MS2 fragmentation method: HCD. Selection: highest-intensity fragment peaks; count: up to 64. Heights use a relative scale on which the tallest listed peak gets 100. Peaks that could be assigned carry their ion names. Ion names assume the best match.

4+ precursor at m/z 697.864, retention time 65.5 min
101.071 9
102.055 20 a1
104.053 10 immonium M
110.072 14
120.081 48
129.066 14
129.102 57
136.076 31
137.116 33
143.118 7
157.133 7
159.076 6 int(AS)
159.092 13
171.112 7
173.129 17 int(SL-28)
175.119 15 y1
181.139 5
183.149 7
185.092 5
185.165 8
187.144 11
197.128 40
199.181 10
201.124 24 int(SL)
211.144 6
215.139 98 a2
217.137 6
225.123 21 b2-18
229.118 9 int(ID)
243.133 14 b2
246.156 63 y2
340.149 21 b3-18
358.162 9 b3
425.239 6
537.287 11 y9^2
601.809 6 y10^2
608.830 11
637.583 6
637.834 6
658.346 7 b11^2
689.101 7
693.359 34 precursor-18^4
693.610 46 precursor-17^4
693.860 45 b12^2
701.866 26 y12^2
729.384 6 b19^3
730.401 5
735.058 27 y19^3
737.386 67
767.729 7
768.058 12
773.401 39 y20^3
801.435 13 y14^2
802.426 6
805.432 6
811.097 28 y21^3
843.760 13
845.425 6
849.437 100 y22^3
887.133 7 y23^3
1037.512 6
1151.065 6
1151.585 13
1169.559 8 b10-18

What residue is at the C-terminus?
R, arginine.

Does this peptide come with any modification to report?
Modifications to report: none.

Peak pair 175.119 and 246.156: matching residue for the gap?
The two peaks differ by 71.037; this matches alanine (A), residue mass 71.037.

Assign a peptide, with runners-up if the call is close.
EIDLDSMRNLKASLENSLREVEAR
Probability correct: 99%